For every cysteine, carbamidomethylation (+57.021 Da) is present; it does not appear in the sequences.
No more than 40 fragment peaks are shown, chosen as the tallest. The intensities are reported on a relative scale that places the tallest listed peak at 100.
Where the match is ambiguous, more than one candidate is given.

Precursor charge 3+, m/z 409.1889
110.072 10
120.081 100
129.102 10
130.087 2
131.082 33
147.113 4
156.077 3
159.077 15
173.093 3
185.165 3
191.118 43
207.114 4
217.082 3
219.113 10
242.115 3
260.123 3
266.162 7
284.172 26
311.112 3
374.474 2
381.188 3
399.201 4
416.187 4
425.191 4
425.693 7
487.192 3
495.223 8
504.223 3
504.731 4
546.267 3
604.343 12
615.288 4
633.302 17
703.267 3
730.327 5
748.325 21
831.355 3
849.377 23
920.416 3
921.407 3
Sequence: AFSATDSFDHK, probability 99%
Mods: none
Formula: C54H76N14O19
Calculated mass: 1224.5411 Da
Intensity explained: 90%
Bonds covered: 9 of 10
Protein match: Parvalbumin alpha (PVALB, P20472)
Location: 18-28
Organism: Homo sapiens
Residues whose order the peaks leave open: A1-F2
Annotation:
  110.07 imm(H)
  120.08 imm(F)
  129.10 y1-H2O
  130.09 y1-NH3
  131.08 int(SA-CO)
  147.11 y1
  159.08 int(SA)
  173.09 int(AT)
  191.12 a2
  217.08 int(TD)
  219.11 b2
  242.12 int(SAT-H2O)
  260.12 int(SAT)
  266.16 y2-H2O
  284.17 y2
  381.19 y3-H2O
  399.20 y3
  416.19 y7-H2O^2
  425.19 y7^2
  487.19 int(SFDH)
  495.22 y9-H2O^2
  504.22 y9^2
  546.27 y4
  615.29 y5-H2O
  633.30 y5
  730.33 y6-H2O
  748.33 y6
  831.36 y7-H2O
  849.38 y7
  920.42 y8

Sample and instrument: Source species: Homo sapiens. The fragmentation method was HCD.